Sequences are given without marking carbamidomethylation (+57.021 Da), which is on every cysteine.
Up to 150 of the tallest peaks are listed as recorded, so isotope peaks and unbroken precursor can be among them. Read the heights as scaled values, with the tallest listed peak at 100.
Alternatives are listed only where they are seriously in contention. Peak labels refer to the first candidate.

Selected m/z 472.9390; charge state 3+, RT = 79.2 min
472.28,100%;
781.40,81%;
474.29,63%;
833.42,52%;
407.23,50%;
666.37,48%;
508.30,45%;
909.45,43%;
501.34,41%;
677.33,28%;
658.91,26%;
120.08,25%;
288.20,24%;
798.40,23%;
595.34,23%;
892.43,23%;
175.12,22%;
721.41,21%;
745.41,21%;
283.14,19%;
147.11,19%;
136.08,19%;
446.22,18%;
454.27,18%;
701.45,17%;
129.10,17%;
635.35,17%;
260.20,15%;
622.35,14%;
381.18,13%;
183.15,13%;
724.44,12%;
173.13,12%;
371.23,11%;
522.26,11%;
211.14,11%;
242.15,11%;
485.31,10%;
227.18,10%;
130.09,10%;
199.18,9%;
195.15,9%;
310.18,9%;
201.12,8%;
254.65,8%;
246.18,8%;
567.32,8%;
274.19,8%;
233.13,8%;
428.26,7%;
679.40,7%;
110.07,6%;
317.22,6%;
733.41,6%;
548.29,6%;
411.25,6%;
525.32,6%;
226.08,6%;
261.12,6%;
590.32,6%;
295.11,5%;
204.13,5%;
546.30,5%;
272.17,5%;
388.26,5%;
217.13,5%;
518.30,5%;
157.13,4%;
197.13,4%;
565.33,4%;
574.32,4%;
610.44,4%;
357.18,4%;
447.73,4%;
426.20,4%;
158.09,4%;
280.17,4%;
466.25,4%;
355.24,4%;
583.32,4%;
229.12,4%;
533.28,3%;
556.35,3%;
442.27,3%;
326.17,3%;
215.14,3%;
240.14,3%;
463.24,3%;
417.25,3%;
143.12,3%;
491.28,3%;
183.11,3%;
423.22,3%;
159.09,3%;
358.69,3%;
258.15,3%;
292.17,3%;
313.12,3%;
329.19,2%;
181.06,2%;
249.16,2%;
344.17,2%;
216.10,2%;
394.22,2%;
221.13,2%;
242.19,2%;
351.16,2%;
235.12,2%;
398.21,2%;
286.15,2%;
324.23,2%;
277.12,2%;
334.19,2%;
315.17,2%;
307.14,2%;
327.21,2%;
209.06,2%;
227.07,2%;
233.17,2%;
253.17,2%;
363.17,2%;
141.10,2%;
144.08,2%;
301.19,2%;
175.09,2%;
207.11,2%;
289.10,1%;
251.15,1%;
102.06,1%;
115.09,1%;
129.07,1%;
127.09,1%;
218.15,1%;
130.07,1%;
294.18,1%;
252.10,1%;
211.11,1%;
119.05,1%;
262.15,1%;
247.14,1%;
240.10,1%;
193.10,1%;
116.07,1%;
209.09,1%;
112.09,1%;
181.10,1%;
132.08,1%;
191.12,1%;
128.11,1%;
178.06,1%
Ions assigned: 781.40: y7 | 666.37: y6 | 508.30: y4 | 909.45: y8 | 595.34: y5 | 892.43: y8-NH3 | 175.12: y1 | 446.22: y8-H2O²⁺ | 254.65: y4²⁺ | 567.32: internal-PLLQD | 274.19: y2 | 110.07: H immonium | 411.25: y3 | 157.13: a2 | 357.18: internal-LQD | 158.09: y1-NH3 | 355.24: internal-LLQ | 491.28: y4-NH3 | 394.22: y3-NH3 | 324.23: internal-PLL | 334.19: internal-PHV | 112.09: R-NH3 immonium
Possible sequences:
* IAPLLQDASPHVR (0.99)
Backbone bonds with an ion: 8 of 12 | Protein: SPRY domain-containing protein (BN1205_014840, A0A0F7UMU3) | Protein positions: 599-611 | Order taken from the database: I1-L5

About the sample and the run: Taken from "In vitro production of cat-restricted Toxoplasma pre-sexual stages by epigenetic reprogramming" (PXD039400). Organisms in this study: Homo sapiens and Toxoplasma gondii RH. Sample conditions: strain: RH AP2XII-1 mAID / AP2XI-2 mAID; material: infected human foreskin fibroblast cells; genotype: AP2XII-1 and AP2XI-2 conditional double knockdown (auxin-inducible degron); treatment: indole-3-acetic acid (AP2 depletion); time: 48 h; medium: DMEM with 10% fetal bovine serum. Digested with trypsin. Source instrument: Q Exactive HF.